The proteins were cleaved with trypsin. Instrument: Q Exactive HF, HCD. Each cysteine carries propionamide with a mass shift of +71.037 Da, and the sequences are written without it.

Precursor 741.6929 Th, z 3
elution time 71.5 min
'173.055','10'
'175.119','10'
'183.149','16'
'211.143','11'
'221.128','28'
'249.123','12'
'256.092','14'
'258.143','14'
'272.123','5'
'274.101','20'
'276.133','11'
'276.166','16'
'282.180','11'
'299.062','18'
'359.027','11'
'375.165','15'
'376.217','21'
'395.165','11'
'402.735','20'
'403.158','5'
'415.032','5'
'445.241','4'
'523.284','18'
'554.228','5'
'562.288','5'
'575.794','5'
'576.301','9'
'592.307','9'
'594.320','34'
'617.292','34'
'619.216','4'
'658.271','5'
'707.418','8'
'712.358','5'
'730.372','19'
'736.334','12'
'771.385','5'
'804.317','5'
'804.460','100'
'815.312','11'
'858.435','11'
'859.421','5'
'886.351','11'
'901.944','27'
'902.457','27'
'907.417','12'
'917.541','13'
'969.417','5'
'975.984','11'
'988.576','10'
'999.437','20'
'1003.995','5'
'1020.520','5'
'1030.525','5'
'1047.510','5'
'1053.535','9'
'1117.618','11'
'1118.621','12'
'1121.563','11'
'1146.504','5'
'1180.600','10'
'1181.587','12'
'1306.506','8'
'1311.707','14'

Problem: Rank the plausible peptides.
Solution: GDTFSCMVGHEALPLAFTQK, probability 99%

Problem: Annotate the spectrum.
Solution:
y7	804.460
y5	594.320
internal-TF-CO	221.128
y16++	901.944
y3	376.217
b3	274.101
y7++	402.735
y4	523.284
internal-LP-CO	183.149
y2-NH3	258.143
y12	1311.707
b3-H2O	256.092
y8	917.541
internal-TF	249.123
y10 M+1	1118.621
y15++	858.435
internal-GHEA	395.165
internal-LP	211.143
y10	1117.618
internal-ALP	282.180
b2	173.055
y9	988.576
y5-H2O	576.301
b12	1306.506
y6	707.418
b4-H2O	403.158

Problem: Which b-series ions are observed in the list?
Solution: b2, b3 and b12.